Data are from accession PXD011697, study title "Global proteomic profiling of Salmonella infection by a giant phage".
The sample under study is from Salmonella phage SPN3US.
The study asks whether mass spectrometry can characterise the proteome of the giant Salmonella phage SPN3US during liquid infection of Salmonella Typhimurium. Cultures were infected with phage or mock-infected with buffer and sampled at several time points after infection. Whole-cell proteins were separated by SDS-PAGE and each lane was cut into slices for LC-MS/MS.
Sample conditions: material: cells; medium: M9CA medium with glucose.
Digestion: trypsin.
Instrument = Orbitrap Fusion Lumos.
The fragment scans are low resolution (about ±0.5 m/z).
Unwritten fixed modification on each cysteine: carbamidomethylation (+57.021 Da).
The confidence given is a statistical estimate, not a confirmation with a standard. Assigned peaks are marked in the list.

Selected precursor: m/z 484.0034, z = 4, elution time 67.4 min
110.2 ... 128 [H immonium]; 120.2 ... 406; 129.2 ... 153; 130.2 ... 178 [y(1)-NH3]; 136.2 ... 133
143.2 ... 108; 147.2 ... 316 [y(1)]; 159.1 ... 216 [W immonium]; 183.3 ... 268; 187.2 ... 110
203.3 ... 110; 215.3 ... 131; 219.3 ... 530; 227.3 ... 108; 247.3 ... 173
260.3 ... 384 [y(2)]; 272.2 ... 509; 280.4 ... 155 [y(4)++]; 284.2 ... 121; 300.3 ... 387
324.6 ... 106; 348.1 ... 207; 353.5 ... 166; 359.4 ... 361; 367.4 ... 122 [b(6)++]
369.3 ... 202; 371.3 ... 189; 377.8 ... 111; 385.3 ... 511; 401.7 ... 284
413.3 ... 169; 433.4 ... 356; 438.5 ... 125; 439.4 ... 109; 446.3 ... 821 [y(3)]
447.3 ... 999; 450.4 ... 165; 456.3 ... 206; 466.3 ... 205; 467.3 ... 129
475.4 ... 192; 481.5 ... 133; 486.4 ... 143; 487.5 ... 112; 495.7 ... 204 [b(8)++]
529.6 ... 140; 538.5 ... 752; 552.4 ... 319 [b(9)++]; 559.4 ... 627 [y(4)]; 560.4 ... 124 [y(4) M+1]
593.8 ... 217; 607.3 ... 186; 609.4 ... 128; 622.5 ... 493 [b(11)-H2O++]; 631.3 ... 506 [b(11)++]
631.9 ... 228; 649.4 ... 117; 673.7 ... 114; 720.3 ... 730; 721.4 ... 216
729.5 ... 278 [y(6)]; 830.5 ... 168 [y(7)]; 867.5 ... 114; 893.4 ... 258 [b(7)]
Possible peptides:
1. NAHICHCPITGLIWIK (99%)
Mods: only the fixed ones | Formula: C87H137N25O21S2 | Monoisotopic mass: 1931.9862 Da | Precursor error: -0.9 ppm | Intensity explained: 32% | Cleavages seen: 10 of 15 | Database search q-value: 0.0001 | Source protein: Putative major capsid protein (SPN3US_0075, G5DEG8) | Location: 703-718 | Species: Salmonella phage | Order not fixed by the main ion series: N1-H6